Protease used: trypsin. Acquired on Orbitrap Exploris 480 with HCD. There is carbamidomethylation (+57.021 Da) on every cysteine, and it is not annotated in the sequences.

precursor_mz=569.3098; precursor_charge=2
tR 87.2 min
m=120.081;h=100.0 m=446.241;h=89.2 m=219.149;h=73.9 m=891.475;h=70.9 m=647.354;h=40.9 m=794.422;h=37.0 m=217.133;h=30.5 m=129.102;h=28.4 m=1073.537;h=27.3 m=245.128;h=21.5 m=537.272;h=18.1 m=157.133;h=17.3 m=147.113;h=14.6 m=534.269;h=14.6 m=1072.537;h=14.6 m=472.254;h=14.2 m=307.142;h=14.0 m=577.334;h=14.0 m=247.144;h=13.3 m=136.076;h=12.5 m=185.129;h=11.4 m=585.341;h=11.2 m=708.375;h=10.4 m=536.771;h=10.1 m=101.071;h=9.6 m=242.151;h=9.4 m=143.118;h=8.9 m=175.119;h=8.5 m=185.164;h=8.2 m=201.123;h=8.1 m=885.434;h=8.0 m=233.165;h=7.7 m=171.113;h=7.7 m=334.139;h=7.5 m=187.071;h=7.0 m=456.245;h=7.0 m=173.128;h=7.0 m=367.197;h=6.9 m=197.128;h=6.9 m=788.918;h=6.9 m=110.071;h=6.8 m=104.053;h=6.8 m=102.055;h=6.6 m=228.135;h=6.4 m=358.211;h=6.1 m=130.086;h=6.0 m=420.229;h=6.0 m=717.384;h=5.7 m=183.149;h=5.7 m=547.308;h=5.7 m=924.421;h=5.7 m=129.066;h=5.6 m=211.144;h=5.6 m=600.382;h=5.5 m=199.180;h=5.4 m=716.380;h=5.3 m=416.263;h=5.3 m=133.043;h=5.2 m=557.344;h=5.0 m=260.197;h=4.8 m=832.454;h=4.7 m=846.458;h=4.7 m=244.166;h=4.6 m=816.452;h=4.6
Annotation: imm. F at 120.081 | y1-18 at 129.102 | y1-17 at 130.086 | imm. C(cam) at 133.043 | y1 at 147.113 | int. VP at 197.128 | int. PF-28 at 217.133 | a2 at 219.149 | int. LN at 228.135 | int. PF at 245.128 | b2 at 247.144 | y2 at 307.142 | int. PFL at 358.211 | y3 at 420.229 | y7(2+) at 446.241 | int. PFLN at 472.254 | y4 at 534.269 | int. PFLNI at 585.341 | y5 at 647.354 | y6 at 794.422 | y7 at 891.475
Best candidate: FVPFLNICK (99%)
Modified residues: only the fixed ones
Bonds covered: 7 of 8
Observed mass: 1136.605 Da
Order not shown by the fragments: F1-V2